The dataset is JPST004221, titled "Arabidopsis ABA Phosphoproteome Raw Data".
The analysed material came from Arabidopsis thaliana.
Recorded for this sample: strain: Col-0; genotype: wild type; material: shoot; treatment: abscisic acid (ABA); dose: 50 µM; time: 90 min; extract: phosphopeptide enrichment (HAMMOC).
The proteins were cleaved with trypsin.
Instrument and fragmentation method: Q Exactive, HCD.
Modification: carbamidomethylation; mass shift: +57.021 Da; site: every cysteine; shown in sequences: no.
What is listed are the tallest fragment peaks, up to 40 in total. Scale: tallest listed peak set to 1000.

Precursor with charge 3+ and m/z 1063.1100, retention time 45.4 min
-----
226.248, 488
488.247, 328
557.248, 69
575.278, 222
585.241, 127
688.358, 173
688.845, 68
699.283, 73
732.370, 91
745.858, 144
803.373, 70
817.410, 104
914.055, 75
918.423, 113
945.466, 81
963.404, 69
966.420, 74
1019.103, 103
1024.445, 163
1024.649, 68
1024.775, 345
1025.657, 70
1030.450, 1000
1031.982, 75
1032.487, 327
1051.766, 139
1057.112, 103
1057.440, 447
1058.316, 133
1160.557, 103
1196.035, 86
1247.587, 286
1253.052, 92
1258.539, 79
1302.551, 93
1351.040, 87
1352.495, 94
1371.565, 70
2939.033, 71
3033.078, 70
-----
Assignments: y4 at 488.247, y5 +S at 575.278, y6 +L at 688.358, y7 +E at 817.410, y8 +Q at 945.466, y9 +S at 1032.487, y10 +Q at 1160.557, y11 +S at 1247.587, y13 2+ +DK at 745.858, y14 2+ +D at 803.373, y16 2+ +TE at 918.423, y18 2+ +NI at 1031.982, b5 at 585.241, b6 +N at 699.283, b12 at 1352.495, y22-H3PO4 2+ at 1196.035, y23-H3PO4 2+ at 1253.052, a5 at 557.248, p-H3PO4 3+ at 1030.450, p-H2O 3+ at 1057.112, p-NH3 3+ at 1057.440
Proposed sequence: GQDFHNGS(+79.97)SDNITEDDKSQSQELSPSER
Probability correct: 60%
Also possible: GQDFHNGSS(+79.97)DNITEDDKSQSQELSPSER 40%
These differ only in where the modification sits.
Observed mass: 3186.308 Da